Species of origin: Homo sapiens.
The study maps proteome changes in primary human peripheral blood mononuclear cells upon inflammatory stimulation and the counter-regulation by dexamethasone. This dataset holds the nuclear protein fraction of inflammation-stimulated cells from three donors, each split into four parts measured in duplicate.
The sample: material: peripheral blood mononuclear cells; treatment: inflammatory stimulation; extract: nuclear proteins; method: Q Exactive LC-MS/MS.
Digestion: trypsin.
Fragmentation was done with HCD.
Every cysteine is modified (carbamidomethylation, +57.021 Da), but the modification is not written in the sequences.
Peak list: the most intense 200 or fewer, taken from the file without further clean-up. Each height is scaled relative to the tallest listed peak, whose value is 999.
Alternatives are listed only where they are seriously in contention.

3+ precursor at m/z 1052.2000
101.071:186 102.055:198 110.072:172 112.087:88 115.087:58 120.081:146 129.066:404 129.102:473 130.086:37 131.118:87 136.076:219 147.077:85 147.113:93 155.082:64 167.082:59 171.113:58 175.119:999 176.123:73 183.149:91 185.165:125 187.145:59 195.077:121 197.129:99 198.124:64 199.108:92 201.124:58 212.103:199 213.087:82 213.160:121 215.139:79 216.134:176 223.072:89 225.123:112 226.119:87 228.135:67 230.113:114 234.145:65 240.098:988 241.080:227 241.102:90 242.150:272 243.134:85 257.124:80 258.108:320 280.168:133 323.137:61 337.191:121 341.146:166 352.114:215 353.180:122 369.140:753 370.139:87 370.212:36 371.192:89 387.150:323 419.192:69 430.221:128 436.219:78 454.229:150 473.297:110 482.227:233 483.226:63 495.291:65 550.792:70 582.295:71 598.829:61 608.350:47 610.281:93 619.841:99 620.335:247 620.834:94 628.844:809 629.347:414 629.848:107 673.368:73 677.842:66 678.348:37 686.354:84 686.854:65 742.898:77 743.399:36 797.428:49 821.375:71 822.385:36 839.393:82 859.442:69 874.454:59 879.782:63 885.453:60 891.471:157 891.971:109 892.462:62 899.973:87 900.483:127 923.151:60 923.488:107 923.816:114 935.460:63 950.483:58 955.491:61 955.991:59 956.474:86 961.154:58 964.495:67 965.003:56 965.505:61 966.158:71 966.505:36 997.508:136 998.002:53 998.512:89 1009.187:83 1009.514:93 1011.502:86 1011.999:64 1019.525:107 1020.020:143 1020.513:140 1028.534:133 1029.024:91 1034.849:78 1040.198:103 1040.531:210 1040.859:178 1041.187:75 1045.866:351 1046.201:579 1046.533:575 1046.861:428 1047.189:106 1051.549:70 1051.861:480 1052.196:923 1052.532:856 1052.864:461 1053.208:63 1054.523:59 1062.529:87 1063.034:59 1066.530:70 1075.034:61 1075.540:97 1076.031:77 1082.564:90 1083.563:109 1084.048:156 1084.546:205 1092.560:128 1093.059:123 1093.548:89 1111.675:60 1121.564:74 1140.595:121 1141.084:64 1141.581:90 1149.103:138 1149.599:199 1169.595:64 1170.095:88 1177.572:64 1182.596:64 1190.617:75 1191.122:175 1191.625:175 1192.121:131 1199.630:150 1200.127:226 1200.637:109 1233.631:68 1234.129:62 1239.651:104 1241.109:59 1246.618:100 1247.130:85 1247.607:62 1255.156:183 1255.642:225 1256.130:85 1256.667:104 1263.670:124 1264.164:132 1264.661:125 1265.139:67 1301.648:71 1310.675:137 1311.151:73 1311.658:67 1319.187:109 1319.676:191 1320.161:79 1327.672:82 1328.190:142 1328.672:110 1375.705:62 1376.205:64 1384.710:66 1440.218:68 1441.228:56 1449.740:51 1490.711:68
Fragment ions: y1 at 175.12, y4 at 473.30, y6 at 673.37, y6++ at 337.19, y8 at 859.44, y8++ at 430.22, y11 at 1256.67, y11++ at 628.84, y12++ at 686.35, y13++ at 742.90, y16++ at 899.97, y17++ at 964.50, y18++ at 1028.53, y19++ at 1092.56, y20++ at 1149.10, y21++ at 1199.63, y22++ at 1263.67, y23++ at 1327.67, y24+++ at 923.15, b2 at 258.11, b3 at 387.15, b21++ at 1241.11, y11-NH3 at 1239.65, y11-H2O++ at 619.84, y11-NH3++ at 620.34, y12-NH3++ at 677.84, y16-NH3++ at 891.47, y17-H2O++ at 955.49, y18-H2O++ at 1019.53, y19-H2O++ at 1083.56, y19-NH3++ at 1084.05, y20-NH3++ at 1140.60, y21-H2O++ at 1190.62, y21-NH3++ at 1191.12, y22-NH3++ at 1255.16, y23-NH3++ at 1319.19, y24-NH3++ at 1375.71, y25-NH3++ at 1440.22, b2-H2O at 240.10, b2-NH3 at 241.08, b3-H2O at 369.14, b4-H2O at 482.23, b5-H2O at 610.28, b7-H2O at 839.39, a1 at 102.06, a2 at 230.11, precursor-H2O+++ at 1045.87, precursor+++ at 1051.86, int(VL-CO) at 185.17, int(TL-CO) at 187.15, int(TL-H2O) at 197.13, int(VL) at 213.16, int(TL) at 215.14, int(EL-H2O) at 225.12, int(LQ) at 242.15, int(EL) at 243.13, int(QQ) at 257.12, int(QEL-H2O) at 353.18, int(QEL) at 371.19, imm(Q) at 101.07, imm(R-NH3) at 112.09, y1 isotope at 176.12, b2-H2O isotope at 241.10, b4-H2O isotope at 483.23, y11-NH3++ isotope at 620.83, y11++ isotope at 629.35, y11++ 2nd isotope at 629.85, y12-NH3++ isotope at 678.35, y12++ isotope at 686.85, y13++ isotope at 743.40, y16-NH3++ isotope at 891.97, y24+++ isotope at 923.49, y24+++ 2nd isotope at 923.82, y17-H2O++ isotope at 955.99, y17++ isotope at 965.00, y17++ 2nd isotope at 965.51, y18-H2O++ isotope at 1020.02, y18-H2O++ 2nd isotope at 1020.51, precursor-H2O+++ isotope at 1046.20, precursor-H2O+++ 2nd isotope at 1046.53, precursor-H2O+++ 3rd isotope at 1046.86, precursor+++ isotope at 1052.20, precursor+++ 2nd isotope at 1052.53, precursor+++ 3rd isotope at 1052.86, y19-NH3++ isotope at 1084.55, y19++ isotope at 1093.06, y20++ isotope at 1149.60, y21-NH3++ isotope at 1191.63, y21-NH3++ 2nd isotope at 1192.12, y21++ isotope at 1200.13, y21++ 2nd isotope at 1200.64, y22++ isotope at 1264.16, y22++ 2nd isotope at 1264.66, y24-NH3++ isotope at 1376.21
Best candidate: EQELQQTLQQEQSVLDQLRGEAEAARR selected as M+1, high, 90%
Chemical formula: C129H217N43O49
Calculated monoisotopic mass: 3152.5810 Da
Taxon: Homo sapiens
Neutral mass: 3153.578 Da (M+1 peak)
Order taken from the database: E1-Q2, Q12-V14, Q17-R19, G20-E21, A22-E23, A24-R26